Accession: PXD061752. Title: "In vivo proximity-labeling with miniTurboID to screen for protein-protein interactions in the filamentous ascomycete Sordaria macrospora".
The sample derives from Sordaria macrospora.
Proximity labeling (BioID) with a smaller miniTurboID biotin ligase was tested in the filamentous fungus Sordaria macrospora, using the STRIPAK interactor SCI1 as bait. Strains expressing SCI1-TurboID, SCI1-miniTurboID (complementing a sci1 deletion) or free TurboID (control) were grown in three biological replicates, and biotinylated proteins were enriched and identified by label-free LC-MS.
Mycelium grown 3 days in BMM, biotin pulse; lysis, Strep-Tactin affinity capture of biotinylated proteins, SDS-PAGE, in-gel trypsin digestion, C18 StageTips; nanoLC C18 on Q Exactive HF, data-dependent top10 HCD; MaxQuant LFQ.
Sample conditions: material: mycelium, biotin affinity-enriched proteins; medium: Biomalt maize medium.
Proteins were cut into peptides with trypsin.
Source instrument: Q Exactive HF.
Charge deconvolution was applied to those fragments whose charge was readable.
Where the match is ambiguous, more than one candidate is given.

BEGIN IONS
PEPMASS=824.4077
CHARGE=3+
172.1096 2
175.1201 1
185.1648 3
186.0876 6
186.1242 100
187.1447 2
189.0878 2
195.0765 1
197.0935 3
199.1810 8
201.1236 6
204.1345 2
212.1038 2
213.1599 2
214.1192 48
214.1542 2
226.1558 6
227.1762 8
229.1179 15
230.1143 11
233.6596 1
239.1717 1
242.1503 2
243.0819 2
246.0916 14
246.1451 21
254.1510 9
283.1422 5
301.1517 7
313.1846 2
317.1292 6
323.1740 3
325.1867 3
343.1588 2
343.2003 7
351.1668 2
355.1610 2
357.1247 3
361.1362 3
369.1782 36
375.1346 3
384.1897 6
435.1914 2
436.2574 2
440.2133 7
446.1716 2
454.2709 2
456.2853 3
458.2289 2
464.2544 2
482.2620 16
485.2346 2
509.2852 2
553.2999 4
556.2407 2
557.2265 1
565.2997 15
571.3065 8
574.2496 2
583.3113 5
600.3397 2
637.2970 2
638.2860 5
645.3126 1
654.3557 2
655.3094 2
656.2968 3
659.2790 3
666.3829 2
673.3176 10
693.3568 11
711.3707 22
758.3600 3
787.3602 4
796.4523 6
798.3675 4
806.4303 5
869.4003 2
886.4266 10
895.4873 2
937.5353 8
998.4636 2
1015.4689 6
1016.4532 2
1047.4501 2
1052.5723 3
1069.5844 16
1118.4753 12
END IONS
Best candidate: NVSTGDVNVEMNAAPGVDLTQLLN - highly likely, 90%
Mods: none | Elemental formula: C103H171N29O39S | Calculated monoisotopic mass: 2470.2010 Da | Explained intensity: 70% | Cleavages seen: 9 of 23 | Protein: Keratin, type I cytoskeletal 10 (KRT10, P13645) | Protein positions: 296-319 | Species: Homo sapiens
Fragment annotation:
186.1242	a2
214.1192	b2
369.1782	internal-PGVD
246.1451	y2
482.2620	internal-PGVDL
1069.5844	y10
229.1179	y2-NH3
246.0916	internal-MN
230.1143	internal-TQ
673.3176	b7
886.4266	b9
254.1510	internal-PGV
227.1762	internal-LL
571.3065	y5-NH3
199.1810	internal-LL-CO
343.2003	internal-LTQ
301.1517	b3
384.1897	b4-H2O
1015.4689	b10
186.0876	internal-NA
317.1292	internal-MNA
583.3113	internal-PGVDLT
283.1422	b3-H2O
787.3602	b8
197.0935	b2-NH3
357.1247	internal-EMN-H2O
375.1346	internal-EMN
1052.5723	y10-NH3
656.2968	b7-NH3
325.1867	internal-APGV
456.2853	internal-LTQL
361.1362	internal-STGD
574.2496	b6
242.1503	internal-QL
655.3094	b7-H2O
446.1716	internal-EMNA
214.1542	internal-QL-CO
869.4003	b9-NH3
212.1038	internal-TQ-H2O
458.2289	internal-DLTQ
556.2407	b6-H2O
189.0878	internal-ST
557.2265	b6-NH3